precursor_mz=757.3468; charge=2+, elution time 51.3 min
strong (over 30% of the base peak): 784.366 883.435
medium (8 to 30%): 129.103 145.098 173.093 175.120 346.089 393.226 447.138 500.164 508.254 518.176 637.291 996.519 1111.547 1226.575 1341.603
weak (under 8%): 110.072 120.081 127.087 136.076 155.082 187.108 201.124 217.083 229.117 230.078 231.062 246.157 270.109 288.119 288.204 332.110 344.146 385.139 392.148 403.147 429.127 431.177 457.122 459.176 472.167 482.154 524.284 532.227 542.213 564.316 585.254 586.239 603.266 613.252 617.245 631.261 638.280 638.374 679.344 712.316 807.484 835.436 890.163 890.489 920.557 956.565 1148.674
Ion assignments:
175.120  y1
246.157  y2
393.226  y3
508.254  y4
637.291  y5
784.366  y6
883.435  y7
996.519  y8
1111.547  y9
1226.575  y10
1341.603  y11
173.093  b2
288.119  b3
403.147  b4
518.176  b5
631.261  b6
155.082  b2-H2O
270.109  b3-H2O
385.139  b4-H2O
500.164  b5-H2O
613.252  b6-H2O
712.316  b7-H2O
145.098  a2
603.266  a6
217.083  int TD
231.062  int DD
332.110  int TDD
344.146  int DDI
346.089  int DDD
392.148  int FED
447.138  int TDDD
459.176  int DDDI
120.081  F immonium
Interpretation: ATDDDIVFEDFAR (99%)
Mods: none; Molecular formula: C66H96N16O25; Explained intensity: 82%; Bonds covered: 11 of 12; Taxon: Homo sapiens; Order not fixed by the main ion series: A1-T2

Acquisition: Species of origin: Homo sapiens. Method used for fragmentation: HCD.